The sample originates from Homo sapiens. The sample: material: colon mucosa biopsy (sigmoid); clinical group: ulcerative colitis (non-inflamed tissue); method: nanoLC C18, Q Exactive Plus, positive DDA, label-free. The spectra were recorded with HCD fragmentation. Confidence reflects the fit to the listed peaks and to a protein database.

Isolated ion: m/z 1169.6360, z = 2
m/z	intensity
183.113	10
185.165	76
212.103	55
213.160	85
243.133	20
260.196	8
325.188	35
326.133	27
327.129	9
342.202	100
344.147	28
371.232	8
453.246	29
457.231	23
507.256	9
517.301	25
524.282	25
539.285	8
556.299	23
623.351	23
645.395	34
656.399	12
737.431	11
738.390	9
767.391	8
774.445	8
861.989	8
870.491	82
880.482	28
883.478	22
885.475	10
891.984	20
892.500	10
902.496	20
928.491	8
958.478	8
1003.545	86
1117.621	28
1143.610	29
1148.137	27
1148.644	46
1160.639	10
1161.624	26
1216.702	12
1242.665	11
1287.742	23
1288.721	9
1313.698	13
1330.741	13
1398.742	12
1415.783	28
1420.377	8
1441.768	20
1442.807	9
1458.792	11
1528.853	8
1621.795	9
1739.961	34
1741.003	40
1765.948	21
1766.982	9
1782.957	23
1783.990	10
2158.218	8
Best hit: VLEVDPNIQAVR[+0.9840]TQEKEQIK 95%; alternatively VLEVDPNIQAVRTQ[+0.9840]EKEQIK 5%
Modifications: citrullination on R12 | Molecular formula: C101H172N28O35 | Calculated monoisotopic mass: 2337.2540 Da | Share of listed intensity explained: 67% | Protein: Keratin, type II cytoskeletal 8 (KRT8, P05787) | Location: 77-96 | Taxon: Homo sapiens
Labelled peaks for the first candidate: 185.165 a2+ | 212.103 internal PN | 213.160 b2+ | 243.133 internal LE | 260.196 y2+ | 325.188 internal PNI | 326.133 internal EVD-H2O | 327.129 internal DPN | 342.202 b3+ | 344.147 internal EVD | 371.232 y3-NH3+ | 453.246 internal PNIQ | 457.231 internal LEVD | 517.301 y4+ | 524.282 internal PNIQA | 556.299 b5+ | 623.351 internal PNIQAV | 645.395 y5+ | 767.391 b7+ | 774.445 y6+ | 880.482 b8+ | 883.478 y15-NH3++ | 885.475 y7-NH3+ | 891.984 y15++ | 902.496 y7+ | 1003.545 y8+ | 1143.610 y9-NH3+ | 1160.639 y9+ | 1161.624 b11-NH3+ | 1242.665 y10-NH3+ | 1313.698 y11-NH3+ | 1330.741 y11+ | 1441.768 y12-NH3+ | 1458.792 y12+ | 1765.948 y15-NH3+ | 1782.957 y15+